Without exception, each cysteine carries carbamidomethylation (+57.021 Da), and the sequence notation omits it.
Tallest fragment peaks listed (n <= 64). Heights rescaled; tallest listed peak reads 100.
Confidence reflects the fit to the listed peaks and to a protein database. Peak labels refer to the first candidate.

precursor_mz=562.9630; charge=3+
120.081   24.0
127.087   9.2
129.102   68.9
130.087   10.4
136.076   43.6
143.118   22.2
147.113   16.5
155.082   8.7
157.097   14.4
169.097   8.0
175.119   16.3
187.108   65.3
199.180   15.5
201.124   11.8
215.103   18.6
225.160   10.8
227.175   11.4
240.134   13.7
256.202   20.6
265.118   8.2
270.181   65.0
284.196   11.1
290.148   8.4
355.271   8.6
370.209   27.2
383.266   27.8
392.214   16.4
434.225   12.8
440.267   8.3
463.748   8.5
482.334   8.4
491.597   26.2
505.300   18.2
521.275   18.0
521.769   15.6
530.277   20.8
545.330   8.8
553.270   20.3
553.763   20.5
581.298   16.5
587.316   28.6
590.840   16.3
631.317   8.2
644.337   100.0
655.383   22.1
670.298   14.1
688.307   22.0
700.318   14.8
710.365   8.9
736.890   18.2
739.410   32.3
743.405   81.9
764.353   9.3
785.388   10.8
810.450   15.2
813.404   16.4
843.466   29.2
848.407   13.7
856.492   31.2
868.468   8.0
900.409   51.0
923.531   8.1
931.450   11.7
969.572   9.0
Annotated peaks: 147.113 -> y1, 392.214 -> y4, 505.300 -> y5, 739.410 -> y7, 370.209 -> y7 2+, 810.450 -> y8, 923.531 -> y9, 590.840 -> y11 2+, 736.890 -> y13 2+, 491.597 -> y13 3+, 215.103 -> b2, 764.353 -> b6, 129.102 -> y1-H2O, 130.087 -> y1-NH3, 931.450 -> b8-NH3, 187.108 -> a2, 136.076 -> imm Y
Proposed peptide: DVYEKEIAPHLTSGK - confident
Monoisotopic mass: 1685.8625 Da | Explained intensity: 31% | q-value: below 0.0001 | Observed mass: 1685.867 Da

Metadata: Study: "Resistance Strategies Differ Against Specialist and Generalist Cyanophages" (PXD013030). Conditions of this sample: organism: Synechococcus; treatment: cyanophage infection. Digestion: trypsin. The measurements used Q Exactive as the mass spectrometer and HCD for fragmentation.